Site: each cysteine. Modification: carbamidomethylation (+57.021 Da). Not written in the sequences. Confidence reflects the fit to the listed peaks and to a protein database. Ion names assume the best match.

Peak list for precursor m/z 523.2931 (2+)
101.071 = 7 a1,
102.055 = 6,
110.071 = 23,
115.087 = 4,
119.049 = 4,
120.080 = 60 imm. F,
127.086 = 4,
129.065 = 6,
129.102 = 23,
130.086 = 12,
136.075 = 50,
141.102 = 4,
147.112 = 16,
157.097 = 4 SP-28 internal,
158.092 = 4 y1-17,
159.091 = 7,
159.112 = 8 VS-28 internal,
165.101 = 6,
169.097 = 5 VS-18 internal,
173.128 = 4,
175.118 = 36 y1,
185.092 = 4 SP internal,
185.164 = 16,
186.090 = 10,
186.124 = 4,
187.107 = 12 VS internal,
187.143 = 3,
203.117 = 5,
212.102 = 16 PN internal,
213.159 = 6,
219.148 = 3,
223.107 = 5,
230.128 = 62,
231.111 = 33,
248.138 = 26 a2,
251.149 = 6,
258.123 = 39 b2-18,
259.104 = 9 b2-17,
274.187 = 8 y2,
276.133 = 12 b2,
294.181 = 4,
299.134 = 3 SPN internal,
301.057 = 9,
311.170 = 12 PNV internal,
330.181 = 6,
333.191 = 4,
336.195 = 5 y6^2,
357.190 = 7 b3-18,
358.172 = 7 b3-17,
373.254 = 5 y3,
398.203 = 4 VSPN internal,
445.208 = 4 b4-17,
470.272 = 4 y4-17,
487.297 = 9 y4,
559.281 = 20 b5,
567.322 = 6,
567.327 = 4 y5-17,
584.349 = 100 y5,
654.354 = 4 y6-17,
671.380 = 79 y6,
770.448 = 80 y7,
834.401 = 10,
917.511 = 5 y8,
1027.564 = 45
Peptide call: QFVSPNVVR
Match confidence: almost certain
Other candidates: none in contention
Mods: none
Elemental formula: C47H76N14O13
Theoretical neutral mass: 1044.5716 Da
Precursor error: +0.0 ppm
Intensity explained: 60%
Cleavages seen: 8 of 8
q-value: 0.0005
Precursor neutral mass: 1044.572 Da

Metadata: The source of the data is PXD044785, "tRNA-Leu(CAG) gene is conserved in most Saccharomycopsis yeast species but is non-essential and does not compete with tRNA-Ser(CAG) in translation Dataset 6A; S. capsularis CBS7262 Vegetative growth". The sample comes from Saccharomycopsis capsularis. Experimental condition: strain: CBS7262; material: cells; time: vegetative growth, 3 days; medium: YPD agar. The proteins had been digested by trypsin. The mass spectrometer was Q Exactive. Fragment m/z values are singly charged equivalents where a charge could be assigned, and as recorded otherwise.